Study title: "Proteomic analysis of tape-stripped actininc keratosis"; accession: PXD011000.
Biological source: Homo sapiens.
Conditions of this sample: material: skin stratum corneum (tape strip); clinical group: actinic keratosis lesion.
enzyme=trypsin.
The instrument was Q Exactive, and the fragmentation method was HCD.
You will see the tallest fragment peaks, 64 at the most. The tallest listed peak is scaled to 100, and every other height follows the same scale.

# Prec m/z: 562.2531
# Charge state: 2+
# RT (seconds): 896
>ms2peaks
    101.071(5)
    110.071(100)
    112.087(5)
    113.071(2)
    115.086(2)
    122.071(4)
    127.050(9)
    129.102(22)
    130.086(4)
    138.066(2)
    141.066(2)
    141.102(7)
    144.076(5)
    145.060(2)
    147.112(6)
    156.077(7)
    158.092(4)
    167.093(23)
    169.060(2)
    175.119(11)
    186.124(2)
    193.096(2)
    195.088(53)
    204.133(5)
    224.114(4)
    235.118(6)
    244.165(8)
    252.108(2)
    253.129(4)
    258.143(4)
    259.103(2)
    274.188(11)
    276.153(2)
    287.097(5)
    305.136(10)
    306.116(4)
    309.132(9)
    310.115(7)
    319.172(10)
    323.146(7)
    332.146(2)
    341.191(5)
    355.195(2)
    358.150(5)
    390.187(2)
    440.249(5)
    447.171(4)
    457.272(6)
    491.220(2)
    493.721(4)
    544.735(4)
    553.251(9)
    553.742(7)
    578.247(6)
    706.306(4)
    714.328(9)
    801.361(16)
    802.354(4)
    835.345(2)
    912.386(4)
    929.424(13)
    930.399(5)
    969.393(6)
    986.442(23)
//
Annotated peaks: y(1) +R at 175.119; y(7) at 714.328; y(8) +S at 801.361; y(9) +Q at 929.424; y(10) +G at 986.442; y(10)++ at 493.721; b(2) +HG at 195.088; b(3) +Q at 323.146; y(1)-NH3 at 158.092; y(9)-NH3 at 912.386; b(3)-H2O at 305.136; b(3)-NH3 at 306.116; a(2) at 167.093; p-H2O++ at 553.251; p-NH3++ at 553.742; internal-SG-H2O at 127.050; internal-SG at 145.060; internal-GH[+57.0215]-CO at 224.114; internal-GH[+57.0215] at 252.108; internal-GH[+57.0215]G at 309.132; Q immonium at 101.071; H immonium at 110.071; R-NH3 immonium at 112.087
Ranked matches:
  HGQSGSSGH[+57.0215]GR (toss-up, 60%)
Precursor neutral mass: 1122.492 Da